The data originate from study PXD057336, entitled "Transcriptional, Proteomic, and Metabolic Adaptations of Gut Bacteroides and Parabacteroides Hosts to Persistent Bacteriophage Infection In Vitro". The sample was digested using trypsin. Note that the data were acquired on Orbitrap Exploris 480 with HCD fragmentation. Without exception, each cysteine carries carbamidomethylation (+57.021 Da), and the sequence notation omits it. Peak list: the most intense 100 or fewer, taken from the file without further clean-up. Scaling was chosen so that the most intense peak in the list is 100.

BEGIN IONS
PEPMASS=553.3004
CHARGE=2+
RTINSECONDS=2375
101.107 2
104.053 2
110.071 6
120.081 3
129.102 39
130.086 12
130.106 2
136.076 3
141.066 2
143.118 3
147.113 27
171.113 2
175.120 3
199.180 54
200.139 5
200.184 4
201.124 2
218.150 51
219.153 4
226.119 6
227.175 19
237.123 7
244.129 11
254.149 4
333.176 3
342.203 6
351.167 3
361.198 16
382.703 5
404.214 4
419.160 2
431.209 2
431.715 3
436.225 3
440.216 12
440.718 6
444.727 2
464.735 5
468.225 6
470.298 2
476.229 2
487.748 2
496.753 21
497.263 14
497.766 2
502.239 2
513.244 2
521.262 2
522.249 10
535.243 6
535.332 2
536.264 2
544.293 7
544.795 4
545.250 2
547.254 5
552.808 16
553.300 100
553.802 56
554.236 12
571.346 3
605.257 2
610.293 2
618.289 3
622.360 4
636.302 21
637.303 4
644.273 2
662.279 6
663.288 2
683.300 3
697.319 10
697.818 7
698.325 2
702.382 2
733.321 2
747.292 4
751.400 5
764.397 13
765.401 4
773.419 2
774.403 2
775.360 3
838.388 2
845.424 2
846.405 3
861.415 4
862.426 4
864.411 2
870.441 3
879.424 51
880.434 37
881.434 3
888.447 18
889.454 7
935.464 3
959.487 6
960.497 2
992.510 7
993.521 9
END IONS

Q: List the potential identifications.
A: LLDKTMADAK [firm]

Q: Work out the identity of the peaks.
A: 101.11 (immonium K), 104.05 (immonium M), 129.10 (y1-H2O), 130.09 (y1-NH3), 130.11 (y1-H2O 13C), 147.11 (y1), 199.18 (a2), 200.14 (y2-H2O), 200.18 (a2 13C), 201.12 (y2-NH3), 218.15 (y2), 219.15 (y2 13C), 227.18 (b2), 244.13 (internal-DK), 333.18 (y3), 342.20 (b3), 382.70 (y7++), 404.21 (y4), 419.16 (internal-TMAD), 431.21 (y8-H2O++), 440.22 (y8++), 440.72 (y8++ 13C), 444.73 (b8++), 470.30 (b4), 487.75 (y9-H2O++), 496.75 (y9++), 544.29 (precursor-H2O++), 544.80 (precursor-H2O++ 13C), 553.30 (precursor++), 553.80 (precursor++ 13C), 571.35 (b5), 618.29 (y6-H2O), 636.30 (y6), 637.30 (y6 13C), 702.38 (b6), 764.40 (y7), 765.40 (y7 13C), 773.42 (b7), 861.42 (y8-H2O), 862.43 (y8-H2O 13C), 870.44 (b8-H2O), 879.42 (y8), 880.43 (y8 13C), 881.43 (y8 13C2), 888.45 (b8), 889.45 (b8 13C), 959.49 (b9), 992.51 (y9)
Another precursor seems to contribute: LLEESPYKK (2+, m/z 553.81): 622.36 (y5), 751.40 (y6), 960.50 (b8), 993.52 (y8)